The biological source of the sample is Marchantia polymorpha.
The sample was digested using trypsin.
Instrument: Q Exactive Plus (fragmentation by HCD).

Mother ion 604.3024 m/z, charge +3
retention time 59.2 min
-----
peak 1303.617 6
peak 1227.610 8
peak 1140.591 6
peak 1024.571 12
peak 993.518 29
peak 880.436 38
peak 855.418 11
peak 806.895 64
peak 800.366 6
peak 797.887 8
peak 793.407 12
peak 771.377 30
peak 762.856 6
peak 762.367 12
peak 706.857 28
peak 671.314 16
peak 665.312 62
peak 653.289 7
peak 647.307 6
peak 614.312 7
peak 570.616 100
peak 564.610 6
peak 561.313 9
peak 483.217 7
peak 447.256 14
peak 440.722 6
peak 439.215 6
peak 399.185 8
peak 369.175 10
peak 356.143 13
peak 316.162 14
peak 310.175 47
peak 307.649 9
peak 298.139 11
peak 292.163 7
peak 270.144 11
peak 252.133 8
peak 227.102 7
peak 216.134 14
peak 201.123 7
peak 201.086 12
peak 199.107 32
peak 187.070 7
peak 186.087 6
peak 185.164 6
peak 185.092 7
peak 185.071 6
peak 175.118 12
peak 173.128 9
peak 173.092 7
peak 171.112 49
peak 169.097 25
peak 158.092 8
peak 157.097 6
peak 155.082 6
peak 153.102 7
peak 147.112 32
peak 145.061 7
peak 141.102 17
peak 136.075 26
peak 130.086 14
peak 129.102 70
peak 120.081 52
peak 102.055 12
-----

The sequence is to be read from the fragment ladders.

Precursor (3+) at m/z 604.3024: neutral mass 1809.885 Da.

y-ion series, C-terminus onward, starting at 19.018 (water plus a proton):
y1 147.112: +128.094 = K
y2 310.175: +163.063 = Y
y3 439.215: +129.040 = E
y5 665.312: +226.097 = a gap that fits E + P (order open)
y6 793.407: +128.095 = K
y7 880.436: +87.029 = S
y8 993.518: +113.082 = L/I
y9 1140.591: +147.073 = F
y10 1227.610: +87.019 = S
MH+ exceeds the last y ion by 583.28, corresponding to an open gap

Here is the b series, read from the N-terminus and starting from a proton (1.007):
b2 199.107: +198.100 = a gap that fits P + T (order open)
b3 270.144: +71.037 = A
b4 399.185: +129.041 = E

Between the cleavages of b 399.185 and y 1227.610, by the precursor mass: 185.10 = a gap that fits G + K (order open)

Partial sequence: <198.100>AE<185.10>SFLSK<226.097>EYK. L stands for leucine or isoleucine, which have the same mass.

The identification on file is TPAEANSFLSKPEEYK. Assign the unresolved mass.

198.100 Da is TP, whose residues add up to 198.100.
185.10 Da is AN, whose residues add up to 185.080.
226.097 Da is PE, whose residues add up to 226.095.
Calculated mass 1809.878 Da; observed 1809.885 Da.

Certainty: 99%
Peak assignments:
  102.055 immonium E
  120.081 immonium F
  129.102 y1-H2O
  130.086 y1-NH3
  136.075 immonium Y
  141.102 internal PA-CO
  147.112 y1
  158.092 internal AN-CO
  169.097 internal PA
  171.112 a2
  173.092 internal AE-CO
  173.128 internal LS-CO
  186.087 internal AN
  199.107 b2
  201.086 internal AE
  201.123 internal LS
  216.134 internal SK
  227.102 internal PE
  252.133 b3-H2O
  270.144 b3
  292.163 y2-H2O
  298.139 internal PAE
  310.175 y2
  356.143 internal PEE
  369.175 internal PAEA
  399.185 b4
  439.215 y3
  440.722 y7++
  483.217 internal PAEAN
  570.616 y15+++
  614.312 y10++
  647.307 y5-H2O
  653.289 b7-H2O
  665.312 y5
  706.857 y12++
  762.367 y13-H2O++
  762.856 y13-NH3++
  771.377 y13++
  793.407 y6
  797.887 y14-H2O++
  806.895 y14++
  855.418 y15++
  880.436 y7
  993.518 y8
  1140.591 y9
  1227.610 y10